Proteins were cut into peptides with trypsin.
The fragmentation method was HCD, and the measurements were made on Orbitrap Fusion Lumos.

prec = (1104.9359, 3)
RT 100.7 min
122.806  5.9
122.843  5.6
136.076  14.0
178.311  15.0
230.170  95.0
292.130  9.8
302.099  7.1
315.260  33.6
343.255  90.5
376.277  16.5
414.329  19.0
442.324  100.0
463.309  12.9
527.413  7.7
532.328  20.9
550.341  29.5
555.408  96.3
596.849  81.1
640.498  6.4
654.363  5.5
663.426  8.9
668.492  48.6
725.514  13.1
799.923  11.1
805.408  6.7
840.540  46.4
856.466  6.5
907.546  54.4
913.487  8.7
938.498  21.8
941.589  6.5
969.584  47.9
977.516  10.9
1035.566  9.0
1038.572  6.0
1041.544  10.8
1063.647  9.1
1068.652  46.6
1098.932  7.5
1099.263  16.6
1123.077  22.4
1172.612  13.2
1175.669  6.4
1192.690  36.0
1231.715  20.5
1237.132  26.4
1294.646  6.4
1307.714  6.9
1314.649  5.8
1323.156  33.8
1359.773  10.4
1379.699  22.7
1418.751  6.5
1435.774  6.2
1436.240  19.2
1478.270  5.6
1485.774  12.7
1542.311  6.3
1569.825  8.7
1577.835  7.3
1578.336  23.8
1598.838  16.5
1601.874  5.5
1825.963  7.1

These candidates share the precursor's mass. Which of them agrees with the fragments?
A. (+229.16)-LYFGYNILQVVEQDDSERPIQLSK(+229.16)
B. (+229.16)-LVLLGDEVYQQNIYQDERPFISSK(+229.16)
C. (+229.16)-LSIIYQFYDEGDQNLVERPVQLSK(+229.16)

Candidate B.

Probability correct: 99%
Fragment assignments: 376.28 = y1 | 463.31 = y2 | 550.34 = y3 | 663.43 = y4 | 907.55 = y6 | 1063.65 = y7 | 532.33 = y7 2+ | 1192.69 = y8 | 596.85 = y8 2+ | 1307.71 = y9 | 654.36 = y9 2+ | 1435.77 = y10 | 1598.84 = y11 | 799.92 = y11 2+ | 856.47 = y12 2+ | 1825.96 = y13 | 913.49 = y13 2+ | 977.52 = y14 2+ | 1041.54 = y15 2+ | 1123.08 = y16 2+ | 1172.61 = y17 2+ | 1237.13 = y18 2+ | 1294.65 = y19 2+ | 1323.16 = y20 2+ | 1379.70 = y21 2+ | 1436.24 = y22 2+ | 1485.77 = y23 2+ | 343.26 = b1 | 442.32 = b2 | 555.41 = b3 | 668.49 = b4 | 725.51 = b5 | 840.54 = b6 | 969.58 = b7 | 1068.65 = b8 | 1231.72 = b9 | 1359.77 = b10 | 1601.87 = b12 | 1175.67 = y8-NH3 | 1418.75 = y10-NH3 | 1314.65 = y20-NH3 2+ | 315.26 = a1 | 414.33 = a2 | 527.41 = a3 | 640.50 = a4 | 941.59 = a7 | 1098.93 = parent-H2O 3+ | 1099.26 = parent-NH3 3+ | 292.13 = internal YQ | 302.10 = internal GDE | 136.08 = imm Y | 230.17 = intact tag